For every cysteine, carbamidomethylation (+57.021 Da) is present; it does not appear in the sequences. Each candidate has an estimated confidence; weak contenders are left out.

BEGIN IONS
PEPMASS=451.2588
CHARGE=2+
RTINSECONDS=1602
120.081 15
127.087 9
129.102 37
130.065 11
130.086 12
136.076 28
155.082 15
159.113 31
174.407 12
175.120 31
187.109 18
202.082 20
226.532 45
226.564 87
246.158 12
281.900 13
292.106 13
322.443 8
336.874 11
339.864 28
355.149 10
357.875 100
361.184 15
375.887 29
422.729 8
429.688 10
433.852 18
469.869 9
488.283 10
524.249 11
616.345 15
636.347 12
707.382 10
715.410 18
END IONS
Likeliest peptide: SVVQLEAR (confidence 99%)
Molecular formula: C38H68N12O13; Calculated monoisotopic mass: 900.5029 Da; Mass error: +0.2 ppm; Backbone bonds with an ion: 5 of 7; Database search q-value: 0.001; Neutral mass: 900.503 Da
Marked peaks: 159.113: a2, 175.120: y1, 187.109: b2, 246.158: y2, 488.283: y4, 616.345: y5, 715.410: y6

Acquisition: Source species: Fomitopsis pinicola. Protein digestion was performed with trypsin. Analysis was carried out on Orbitrap Exploris 480.